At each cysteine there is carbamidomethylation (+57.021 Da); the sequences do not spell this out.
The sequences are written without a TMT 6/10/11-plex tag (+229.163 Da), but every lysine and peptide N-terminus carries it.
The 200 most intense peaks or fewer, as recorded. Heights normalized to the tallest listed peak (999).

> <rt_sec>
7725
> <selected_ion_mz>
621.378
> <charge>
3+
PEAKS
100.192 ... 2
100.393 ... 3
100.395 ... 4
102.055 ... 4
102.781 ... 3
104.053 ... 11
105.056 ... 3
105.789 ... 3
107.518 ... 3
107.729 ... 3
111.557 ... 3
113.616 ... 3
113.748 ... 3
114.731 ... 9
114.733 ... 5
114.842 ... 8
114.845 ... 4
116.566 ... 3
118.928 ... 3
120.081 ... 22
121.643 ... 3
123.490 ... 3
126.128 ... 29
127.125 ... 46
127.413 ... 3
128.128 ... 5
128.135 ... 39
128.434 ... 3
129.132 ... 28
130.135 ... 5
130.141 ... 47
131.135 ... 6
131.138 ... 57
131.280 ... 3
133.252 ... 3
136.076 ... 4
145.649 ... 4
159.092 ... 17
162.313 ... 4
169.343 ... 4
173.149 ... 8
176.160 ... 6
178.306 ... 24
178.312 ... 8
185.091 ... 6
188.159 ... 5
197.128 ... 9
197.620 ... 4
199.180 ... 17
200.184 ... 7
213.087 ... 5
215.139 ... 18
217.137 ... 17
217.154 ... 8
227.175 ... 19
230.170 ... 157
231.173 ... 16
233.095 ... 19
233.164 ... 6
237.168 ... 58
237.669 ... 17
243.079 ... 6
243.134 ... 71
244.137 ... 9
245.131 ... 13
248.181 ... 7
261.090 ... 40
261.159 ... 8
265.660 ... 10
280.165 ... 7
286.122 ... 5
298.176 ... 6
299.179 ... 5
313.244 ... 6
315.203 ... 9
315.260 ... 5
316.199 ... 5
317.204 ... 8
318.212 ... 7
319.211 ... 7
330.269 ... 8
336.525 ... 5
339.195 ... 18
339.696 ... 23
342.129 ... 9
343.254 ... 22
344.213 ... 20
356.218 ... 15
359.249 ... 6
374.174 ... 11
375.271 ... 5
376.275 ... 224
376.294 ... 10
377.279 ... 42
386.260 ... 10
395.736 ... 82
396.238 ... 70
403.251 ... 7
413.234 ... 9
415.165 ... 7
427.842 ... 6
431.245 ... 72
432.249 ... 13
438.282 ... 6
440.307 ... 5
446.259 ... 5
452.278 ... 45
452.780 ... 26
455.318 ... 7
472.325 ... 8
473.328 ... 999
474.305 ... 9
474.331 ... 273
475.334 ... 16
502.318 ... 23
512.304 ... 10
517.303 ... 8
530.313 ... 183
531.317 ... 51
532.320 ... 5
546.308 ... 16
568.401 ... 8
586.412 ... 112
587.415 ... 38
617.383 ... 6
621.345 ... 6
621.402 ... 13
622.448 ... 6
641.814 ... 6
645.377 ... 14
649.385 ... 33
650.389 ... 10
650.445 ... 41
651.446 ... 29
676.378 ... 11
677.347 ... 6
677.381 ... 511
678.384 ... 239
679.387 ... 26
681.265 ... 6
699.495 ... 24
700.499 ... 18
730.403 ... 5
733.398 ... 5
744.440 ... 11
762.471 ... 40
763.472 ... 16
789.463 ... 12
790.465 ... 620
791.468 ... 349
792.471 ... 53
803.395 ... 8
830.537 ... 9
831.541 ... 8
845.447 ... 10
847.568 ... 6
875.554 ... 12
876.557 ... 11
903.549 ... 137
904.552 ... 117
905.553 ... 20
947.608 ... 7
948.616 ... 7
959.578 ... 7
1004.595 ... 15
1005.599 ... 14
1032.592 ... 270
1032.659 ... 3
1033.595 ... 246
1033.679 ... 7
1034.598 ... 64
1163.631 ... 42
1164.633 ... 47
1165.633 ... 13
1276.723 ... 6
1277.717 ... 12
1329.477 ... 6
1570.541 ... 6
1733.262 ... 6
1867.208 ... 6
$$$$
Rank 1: NSVFLIEMLLPK
Confidence in the match: 0.99
Calculated monoisotopic mass: 1861.1153 Da; Cleavages seen: 11 of 11; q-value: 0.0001; Taxon: Mus musculus; Observed mass: 1861.112 Da
Ions assigned: y1 376.275; y2 473.328; y2(2+) 237.168; y3 586.412; y4 699.495; y5 830.537; y6 959.578; b1 344.213; b2 431.245; b3 530.313; b4 677.381; b5 790.465; b6 903.549; b7 1032.592; b8 1163.631; b9 1276.723; y1-NH3 359.249; y2-H2O 455.318; y3-H2O 568.401; b2-H2O 413.234; b3-H2O 512.304; a2 403.251; a3 502.318; a4 649.385; a5 762.471; a6 875.554; a7 1004.595; internal LI-CO 199.180; internal IE-CO 215.139; internal ML-CO 217.137; internal LI 227.175; internal EM-CO 233.095; internal FL-CO 233.164; internal EM-H2O 243.079; internal IE 243.134; internal ML 245.131; internal EM 261.090; internal FL 261.159; internal LIE 356.218; internal IEM 374.174; Imm-E 102.055; Imm-M 104.053; Imm-F 120.081; cleaved tag 230.170; reporter ion 126.128; reporter ion 127.125; reporter ion 128.128; reporter ion 128.135; reporter ion 129.132; reporter ion 130.135; reporter ion 130.141; reporter ion 131.135; reporter ion 131.138; cleaved tag isotope 231.173; y2(2+) isotope 237.669; internal IE isotope 244.137; y1 isotope 377.279; b2 isotope 432.249; y2 isotope 474.331; y2 2nd isotope 475.334; b3 isotope 531.317; b3 2nd isotope 532.320; y3 isotope 587.415; a4 isotope 650.389; b4 isotope 678.384; b4 2nd isotope 679.387; y4 isotope 700.499; a5 isotope 763.472; b5 isotope 791.468; b5 2nd isotope 792.471; y5 isotope 831.541; a6 isotope 876.557; b6 isotope 904.552; b6 2nd isotope 905.553; a7 isotope 1005.599; b7 isotope 1033.595; b7 2nd isotope 1034.598; b8 isotope 1164.633; b8 2nd isotope 1165.633

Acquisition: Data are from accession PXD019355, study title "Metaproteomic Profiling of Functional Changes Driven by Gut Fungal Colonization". This sample is of Mus musculus origin. Recorded for this sample: material: jejunal tissue. Digested with trypsin. Mass spectrometer Orbitrap Fusion Lumos, fragmentation HCD.